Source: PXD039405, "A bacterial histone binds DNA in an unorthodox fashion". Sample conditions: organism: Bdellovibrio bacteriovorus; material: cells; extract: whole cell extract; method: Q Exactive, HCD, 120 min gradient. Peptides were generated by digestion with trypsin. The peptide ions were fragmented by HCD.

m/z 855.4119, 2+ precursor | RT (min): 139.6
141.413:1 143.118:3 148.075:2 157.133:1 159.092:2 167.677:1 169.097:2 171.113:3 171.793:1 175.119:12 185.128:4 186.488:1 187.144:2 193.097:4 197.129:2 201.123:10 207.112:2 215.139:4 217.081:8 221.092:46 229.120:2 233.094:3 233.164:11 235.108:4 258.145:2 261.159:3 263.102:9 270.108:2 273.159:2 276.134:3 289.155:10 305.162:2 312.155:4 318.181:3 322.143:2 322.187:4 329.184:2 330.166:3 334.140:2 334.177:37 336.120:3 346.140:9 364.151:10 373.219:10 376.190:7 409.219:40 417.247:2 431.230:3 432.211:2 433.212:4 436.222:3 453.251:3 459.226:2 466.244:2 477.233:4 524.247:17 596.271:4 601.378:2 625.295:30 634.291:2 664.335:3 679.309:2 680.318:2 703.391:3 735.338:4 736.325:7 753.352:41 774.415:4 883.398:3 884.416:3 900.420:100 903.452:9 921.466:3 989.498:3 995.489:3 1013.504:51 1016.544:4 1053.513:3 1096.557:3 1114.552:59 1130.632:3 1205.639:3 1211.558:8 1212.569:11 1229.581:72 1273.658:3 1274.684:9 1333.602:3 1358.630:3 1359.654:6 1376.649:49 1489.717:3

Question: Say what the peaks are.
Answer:
ion	m/z
internal GL-CO	143.118
internal GL	171.113
y1	175.119
internal TL-CO	187.144
a2	193.097
internal TL-H2O	197.129
internal SF-CO	207.112
internal TL	215.139
internal DT	217.081
b2	221.092
internal LF-CO	233.164
internal SF	235.108
internal LF	261.159
internal FD	263.102
internal FQ	276.134
y2-NH3	305.162
internal DTL-H2O	312.155
internal GLF	318.181
y2	322.187
internal DTL	330.166
b3	334.177
internal FDT-H2O	346.140
internal FDT	364.151
y3	409.219
internal LFDT	477.233
y4	524.247
b5	596.271
y5	625.295
b6-H2O	679.309
y11-NH3++	680.318
y6-H2O	735.338
y6-NH3	736.325
y6	753.352
y7-NH3	883.398
y7	900.420
y8-H2O	995.489
y8	1013.504
y9	1114.552
y10-H2O	1211.558
y10-H2O M+1	1212.569
y10	1229.581
y11-H2O	1358.630
y11	1376.649

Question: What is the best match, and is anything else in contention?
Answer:
#1 YGLFDTLFQTDSFR: 0.99